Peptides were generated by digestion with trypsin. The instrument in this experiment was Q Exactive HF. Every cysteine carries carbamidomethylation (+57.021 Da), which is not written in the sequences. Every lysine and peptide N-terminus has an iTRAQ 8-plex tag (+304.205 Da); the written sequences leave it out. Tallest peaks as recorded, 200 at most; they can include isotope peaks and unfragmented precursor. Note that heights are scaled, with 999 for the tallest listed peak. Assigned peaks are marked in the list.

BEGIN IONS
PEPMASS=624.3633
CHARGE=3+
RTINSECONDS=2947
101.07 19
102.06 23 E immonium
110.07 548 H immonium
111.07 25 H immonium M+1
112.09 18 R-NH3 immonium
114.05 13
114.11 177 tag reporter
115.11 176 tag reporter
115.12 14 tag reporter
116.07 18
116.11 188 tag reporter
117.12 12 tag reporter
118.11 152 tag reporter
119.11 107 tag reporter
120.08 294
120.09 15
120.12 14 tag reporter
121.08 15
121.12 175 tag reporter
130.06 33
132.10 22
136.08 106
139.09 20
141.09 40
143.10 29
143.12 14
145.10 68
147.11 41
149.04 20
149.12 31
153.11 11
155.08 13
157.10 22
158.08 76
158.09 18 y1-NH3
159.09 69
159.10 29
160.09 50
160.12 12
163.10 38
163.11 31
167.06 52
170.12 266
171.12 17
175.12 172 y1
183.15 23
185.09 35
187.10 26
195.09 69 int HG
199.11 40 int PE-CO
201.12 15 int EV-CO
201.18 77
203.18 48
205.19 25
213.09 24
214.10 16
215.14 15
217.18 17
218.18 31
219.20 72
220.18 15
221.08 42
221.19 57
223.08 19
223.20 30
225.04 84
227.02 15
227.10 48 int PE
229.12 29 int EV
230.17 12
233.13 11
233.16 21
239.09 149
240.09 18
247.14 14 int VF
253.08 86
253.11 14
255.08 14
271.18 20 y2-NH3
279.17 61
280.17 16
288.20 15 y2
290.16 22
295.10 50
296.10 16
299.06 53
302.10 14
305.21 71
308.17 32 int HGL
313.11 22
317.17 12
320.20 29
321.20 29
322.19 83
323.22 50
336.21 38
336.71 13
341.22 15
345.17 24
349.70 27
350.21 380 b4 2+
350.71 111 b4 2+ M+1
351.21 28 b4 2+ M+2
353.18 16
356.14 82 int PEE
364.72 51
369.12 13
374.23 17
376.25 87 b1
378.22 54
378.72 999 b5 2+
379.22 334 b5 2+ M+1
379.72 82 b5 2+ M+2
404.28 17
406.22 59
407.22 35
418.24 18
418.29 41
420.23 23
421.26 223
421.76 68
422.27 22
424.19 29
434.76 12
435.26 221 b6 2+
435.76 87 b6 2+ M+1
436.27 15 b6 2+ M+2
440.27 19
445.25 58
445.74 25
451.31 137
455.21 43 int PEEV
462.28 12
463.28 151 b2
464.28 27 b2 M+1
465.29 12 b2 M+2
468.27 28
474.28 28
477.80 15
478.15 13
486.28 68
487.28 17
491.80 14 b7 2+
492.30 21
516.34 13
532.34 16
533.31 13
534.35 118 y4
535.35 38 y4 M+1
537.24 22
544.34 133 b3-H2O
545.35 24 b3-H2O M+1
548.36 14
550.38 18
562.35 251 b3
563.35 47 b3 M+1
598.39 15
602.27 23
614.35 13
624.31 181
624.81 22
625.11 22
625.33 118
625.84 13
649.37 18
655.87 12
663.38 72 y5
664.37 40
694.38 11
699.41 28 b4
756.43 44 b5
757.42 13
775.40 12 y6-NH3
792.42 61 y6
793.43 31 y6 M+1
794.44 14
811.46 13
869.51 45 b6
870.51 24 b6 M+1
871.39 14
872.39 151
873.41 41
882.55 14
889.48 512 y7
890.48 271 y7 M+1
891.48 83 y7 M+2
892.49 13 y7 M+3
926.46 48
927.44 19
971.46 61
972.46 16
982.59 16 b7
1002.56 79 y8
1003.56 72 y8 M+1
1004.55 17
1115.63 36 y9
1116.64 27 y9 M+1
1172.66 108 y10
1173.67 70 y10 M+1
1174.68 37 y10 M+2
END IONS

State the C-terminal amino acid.
That is arginine (R).

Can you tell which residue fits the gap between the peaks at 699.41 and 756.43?
Observed 57.02, residue mass 57.02, matched to glycine (G).

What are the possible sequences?
#1 ASVHGLLPEEVFLR, confident, 99%

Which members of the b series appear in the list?
b1, b2, b3, b4, b5, b6 and b7.